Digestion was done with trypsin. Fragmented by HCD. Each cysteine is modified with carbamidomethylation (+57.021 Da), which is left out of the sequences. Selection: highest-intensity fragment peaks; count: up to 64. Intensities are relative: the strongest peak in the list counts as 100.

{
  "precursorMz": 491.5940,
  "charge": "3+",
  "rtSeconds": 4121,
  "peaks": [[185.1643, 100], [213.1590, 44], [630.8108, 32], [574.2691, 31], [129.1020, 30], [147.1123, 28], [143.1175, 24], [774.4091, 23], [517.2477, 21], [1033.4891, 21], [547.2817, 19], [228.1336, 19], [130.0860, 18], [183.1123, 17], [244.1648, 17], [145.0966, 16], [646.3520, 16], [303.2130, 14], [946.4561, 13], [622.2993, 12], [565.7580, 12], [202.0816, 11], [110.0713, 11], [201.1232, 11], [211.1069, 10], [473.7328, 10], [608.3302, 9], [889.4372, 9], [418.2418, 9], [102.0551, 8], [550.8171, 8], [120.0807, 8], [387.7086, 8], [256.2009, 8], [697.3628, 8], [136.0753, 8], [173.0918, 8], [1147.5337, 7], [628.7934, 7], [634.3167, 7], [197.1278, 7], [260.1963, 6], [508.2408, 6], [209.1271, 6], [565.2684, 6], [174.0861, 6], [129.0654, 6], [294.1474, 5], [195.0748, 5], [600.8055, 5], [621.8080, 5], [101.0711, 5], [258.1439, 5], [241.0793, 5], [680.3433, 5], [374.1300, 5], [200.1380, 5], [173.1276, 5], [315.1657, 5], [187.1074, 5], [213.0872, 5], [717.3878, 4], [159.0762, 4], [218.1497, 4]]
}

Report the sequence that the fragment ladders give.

The precursor ion (m/z 491.5940, charge 3+) has a neutral mass of 1471.760 Da.

y fragments, read from the C-terminus, starting with one water and one proton (19.018):
y1 147.1123: +128.0945 = K
y2 303.2130: +156.1007 = R
y3 418.2418: +115.0288 = D
y4 547.2817: +129.0399 = E
y5 646.3520: +99.0703 = V
y6 717.3878: +71.0358 = A
y7 774.4091: +57.0213 = G
y8 889.4372: +115.0281 = possibly D
y9 946.4561: +57.0189 = G
y10 1033.4891: +87.0330 = S
y11 1147.5337: +114.0446 = N
Last y ion to whole peptide (MH+): 325.23 = a gap of unknown composition

From these steps alone: [325.23 Da]NSG[115.0281 Da]GAVEDRK.

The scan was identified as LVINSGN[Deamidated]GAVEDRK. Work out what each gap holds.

- LVI: calculated 325.237, observed 325.23
- N[Deamidated]: calculated 115.027, observed 115.0281
Its calculated mass is 1471.763 Da, and the precursor gives 1471.760.

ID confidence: high, 99%
Annotation: 101.07 -> GA-CO internal; 102.06 -> immonium E; 129.07 -> GA internal; 129.10 -> y1-H2O; 130.09 -> y1-NH3; 147.11 -> y1; 174.09 -> NS-CO internal; 185.16 -> a2; 200.14 -> IN-CO internal; 202.08 -> NS internal; 213.16 -> b2; 228.13 -> IN internal; 303.21 -> y2; 315.17 -> y5-NH3++; 374.13 -> NSGN[Deamidated] internal; 387.71 -> y7++; 418.24 -> y3; 473.73 -> y9++; 508.24 -> y10-H2O++; 517.25 -> y10++; 547.28 -> y4; 565.27 -> y11-H2O++; 565.76 -> y11-NH3++; 574.27 -> y11++; 621.81 -> y12-H2O++; 622.30 -> y12-NH3++; 630.81 -> y12++; 646.35 -> y5; 680.34 -> y13++; 717.39 -> y6; 774.41 -> y7; 889.44 -> y8; 946.46 -> y9; 1033.49 -> y10; 1147.53 -> y11